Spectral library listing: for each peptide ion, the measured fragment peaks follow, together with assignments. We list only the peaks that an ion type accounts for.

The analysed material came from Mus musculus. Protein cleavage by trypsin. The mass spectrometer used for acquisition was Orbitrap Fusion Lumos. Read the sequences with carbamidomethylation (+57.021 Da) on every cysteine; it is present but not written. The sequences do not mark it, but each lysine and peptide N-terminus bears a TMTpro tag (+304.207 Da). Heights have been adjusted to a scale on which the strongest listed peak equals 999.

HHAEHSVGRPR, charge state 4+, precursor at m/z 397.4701
[
productMz: 110.071 | y: 999 | label: imm. H
productMz: 112.087 | y: 54 | label: imm. R-NH3
productMz: 157.108 | y: 32 | label: y1-H2O
productMz: 158.092 | y: 73 | label: y1-NH3
productMz: 175.119 | y: 292 | label: y1
productMz: 181.108 | y: 49 | label: int. HA-CO
productMz: 197.103 | y: 29 | label: int. HS-CO
productMz: 207.087 | y: 24 | label: int. HS-H2O
productMz: 209.103 | y: 77 | label: int. HA
productMz: 221.640 | y: 19 | label: b1²⁺
productMz: 225.098 | y: 43 | label: int. HS
productMz: 239.114 | y: 16 | label: int. EH-CO
productMz: 249.098 | y: 52 | label: int. EH-H2O
productMz: 255.145 | y: 63 | label: y2-NH3
productMz: 267.108 | y: 44 | label: int. EH
productMz: 272.172 | y: 107 | label: y2
productMz: 305.214 | y: 149 | label: whole tag
productMz: 320.135 | y: 68 | label: int. HAE-H2O
productMz: 338.146 | y: 54 | label: int. HAE
productMz: 395.723 | y: 36 | label: y7-H2O²⁺
productMz: 400.230 | y: 22 | label: int. SVGR
productMz: 414.278 | y: 184 | label: a1
productMz: 442.273 | y: 284 | label: b1
productMz: 468.268 | y: 82 | label: y4-NH3
productMz: 485.294 | y: 37 | label: y4
productMz: 495.765 | y: 16 | label: y9-H2O²⁺
productMz: 496.255 | y: 23 | label: y9-NH3²⁺
productMz: 567.337 | y: 71 | label: y5-NH3
productMz: 584.363 | y: 39 | label: y5
productMz: 650.369 | y: 23 | label: b3
productMz: 654.368 | y: 143 | label: y6-NH3
productMz: 671.394 | y: 123 | label: y6
productMz: 791.428 | y: 18 | label: y7-NH3
productMz: 808.453 | y: 131 | label: y7
productMz: 919.484 | y: 32 | label: y8-H2O
productMz: 937.496 | y: 59 | label: y8
productMz: 1008.533 | y: 188 | label: y9
productMz: 1145.591 | y: 100 | label: y10
]
Probability: 99%

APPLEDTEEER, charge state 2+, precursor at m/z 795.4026
[
productMz: 112.087 | y: 33 | label: imm. R-NH3
productMz: 158.092 | y: 103 | label: y1-NH3
productMz: 167.118 | y: 29 | label: int. PP-CO
productMz: 175.119 | y: 470 | label: y1
productMz: 183.149 | y: 121 | label: int. PL-CO
productMz: 195.113 | y: 45 | label: int. PP
productMz: 211.144 | y: 93 | label: int. PL
productMz: 213.087 | y: 27 | label: int. TE-H2O
productMz: 231.097 | y: 60 | label: int. TE
productMz: 241.082 | y: 48 | label: int. EE-H2O
productMz: 243.134 | y: 27 | label: int. LE
productMz: 259.092 | y: 65 | label: int. EE
productMz: 287.135 | y: 64 | label: y2-NH3
productMz: 304.161 | y: 417 | label: y2
productMz: 305.214 | y: 360 | label: whole tag
productMz: 308.197 | y: 132 | label: int. PPL
productMz: 340.186 | y: 103 | label: int. PLE
productMz: 348.256 | y: 490 | label: a1
productMz: 360.140 | y: 29 | label: int. TEE
productMz: 376.251 | y: 902 | label: b1
productMz: 415.194 | y: 34 | label: y3-H2O
productMz: 416.178 | y: 34 | label: y3-NH3
productMz: 433.204 | y: 206 | label: y3
productMz: 437.239 | y: 227 | label: int. PPLE
productMz: 455.213 | y: 164 | label: int. PLED
productMz: 473.304 | y: 68 | label: b2
productMz: 552.266 | y: 341 | label: int. PPLED
productMz: 556.262 | y: 28 | label: int. PLEDT
productMz: 559.254 | y: 63 | label: y9²⁺
productMz: 562.246 | y: 78 | label: y4
productMz: 607.780 | y: 81 | label: y10²⁺
productMz: 645.284 | y: 54 | label: y5-H2O
productMz: 646.266 | y: 28 | label: y5-NH3
productMz: 653.313 | y: 47 | label: int. PPLEDT
productMz: 663.294 | y: 999 | label: y5
productMz: 683.440 | y: 78 | label: b4
productMz: 761.293 | y: 82 | label: y6-NH3
productMz: 778.320 | y: 261 | label: y6
productMz: 907.362 | y: 116 | label: y7
productMz: 927.509 | y: 44 | label: b6
productMz: 1020.447 | y: 105 | label: y8
productMz: 1117.498 | y: 248 | label: y9
productMz: 1196.541 | y: 107 | label: y10-H2O
productMz: 1197.524 | y: 142 | label: y10-NH3
productMz: 1214.551 | y: 946 | label: y10
]
Probability: 99%

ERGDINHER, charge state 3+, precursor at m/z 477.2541
[
productMz: 110.071 | y: 876 | label: imm. H
productMz: 112.087 | y: 101 | label: imm. R-NH3
productMz: 157.108 | y: 54 | label: y1-H2O
productMz: 158.092 | y: 160 | label: y1-NH3
productMz: 175.119 | y: 999 | label: y1
productMz: 304.162 | y: 145 | label: y2
productMz: 305.214 | y: 94 | label: whole tag
productMz: 365.193 | y: 44 | label: int. INH
productMz: 424.194 | y: 78 | label: y3-NH3
productMz: 434.257 | y: 84 | label: b1
productMz: 441.221 | y: 182 | label: y3
productMz: 498.752 | y: 111 | label: y8²⁺
productMz: 538.237 | y: 123 | label: y4-NH3
productMz: 555.263 | y: 247 | label: y4
productMz: 630.352 | y: 42 | label: b3-NH3
productMz: 668.347 | y: 527 | label: y5
productMz: 745.379 | y: 187 | label: b4-NH3
productMz: 762.406 | y: 353 | label: b4
productMz: 766.347 | y: 49 | label: y6-NH3
productMz: 783.374 | y: 95 | label: y6
productMz: 822.385 | y: 39 | label: y7-H2O
productMz: 823.369 | y: 43 | label: y7-NH3
productMz: 840.394 | y: 369 | label: y7
productMz: 961.538 | y: 103 | label: a6
productMz: 979.469 | y: 194 | label: y8-NH3
productMz: 989.533 | y: 480 | label: b6
productMz: 1098.598 | y: 225 | label: a7
productMz: 1126.593 | y: 77 | label: b7
productMz: 1429.750 | y: 604 | label: parent
]
Probability: 99%

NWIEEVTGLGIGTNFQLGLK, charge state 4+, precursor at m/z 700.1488
[
productMz: 120.080 | y: 340 | label: imm. F
productMz: 143.117 | y: 52 | label: int. GL-CO
productMz: 159.091 | y: 77 | label: imm. W
productMz: 171.112 | y: 53 | label: int. GL
productMz: 173.128 | y: 39 | label: int. VT-CO
productMz: 183.112 | y: 70 | label: int. VT-H2O
productMz: 201.123 | y: 102 | label: int. VT
productMz: 215.139 | y: 34 | label: int. IE-CO
productMz: 216.097 | y: 46 | label: int. TN
productMz: 228.134 | y: 51 | label: int. GLG
productMz: 241.082 | y: 56 | label: int. EE-H2O
productMz: 242.150 | y: 44 | label: int. QL
productMz: 243.133 | y: 72 | label: int. IE
productMz: 259.092 | y: 158 | label: int. EE
productMz: 273.118 | y: 44 | label: int. GTN
productMz: 305.214 | y: 157 | label: whole tag
productMz: 329.181 | y: 57 | label: int. TGLG
productMz: 419.257 | y: 104 | label: b1
productMz: 420.187 | y: 50 | label: int. GTNF
productMz: 451.320 | y: 999 | label: y1
productMz: 564.404 | y: 288 | label: y2
productMz: 577.341 | y: 56 | label: a2
productMz: 605.336 | y: 479 | label: b2
productMz: 621.425 | y: 611 | label: y3
productMz: 717.420 | y: 76 | label: y11-H2O²⁺
productMz: 718.419 | y: 432 | label: b3
productMz: 734.509 | y: 266 | label: y4
productMz: 847.463 | y: 450 | label: b4
productMz: 862.568 | y: 95 | label: y5
productMz: 948.508 | y: 41 | label: a5
productMz: 976.505 | y: 510 | label: b5
productMz: 1009.635 | y: 35 | label: y6
productMz: 1075.572 | y: 108 | label: b6
productMz: 1158.608 | y: 46 | label: b7-H2O
productMz: 1176.618 | y: 46 | label: b7
productMz: 1215.633 | y: 109 | label: b8-H2O
productMz: 1233.641 | y: 92 | label: b8
]
Probability: 99%